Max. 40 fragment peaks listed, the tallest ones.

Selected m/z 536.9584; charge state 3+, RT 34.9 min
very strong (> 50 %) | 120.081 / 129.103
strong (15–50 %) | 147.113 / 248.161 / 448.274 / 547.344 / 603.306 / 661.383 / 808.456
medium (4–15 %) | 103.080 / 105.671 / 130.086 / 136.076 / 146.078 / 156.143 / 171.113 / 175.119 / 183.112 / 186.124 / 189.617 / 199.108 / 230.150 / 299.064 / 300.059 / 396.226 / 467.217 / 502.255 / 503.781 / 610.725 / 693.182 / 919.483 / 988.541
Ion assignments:
147.113,y_1 +K
248.161,y_2 +T
448.274,y_4 +TV
547.344,y_5 +V
661.383,y_6 +N
808.456,y_7 +F
503.781,y_9^2 +PT
230.150,b_2 +TK
603.306,b_7
129.103,y_1-H2O
130.086,y_1-NH3
988.541,y_9-H2O
171.113,PT-CO internal
199.108,PT internal
120.081,imm. F
Putative peptide: TKSTGGAPTFNVTVTK
Chance of being right: 0.99
Could also be: -
Molecular formula: C70H117N19O24 | Theoretical neutral mass: 1607.8519 Da | Precursor error: +0.9 ppm | Bonds covered: 8 of 15 | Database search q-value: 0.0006 | Organism: Homo sapiens | Order not shown by the fragments: T1-K2, S3-A7, P8-T9, T13-V14

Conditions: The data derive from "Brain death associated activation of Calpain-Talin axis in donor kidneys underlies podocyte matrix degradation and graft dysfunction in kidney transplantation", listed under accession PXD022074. Species sampled: Homo sapiens. Sample details: run type: fraction series; material: kidney cortex biopsy, pooled; fraction: gel slice 22. Digested with trypsin. Measured on Q Exactive HF.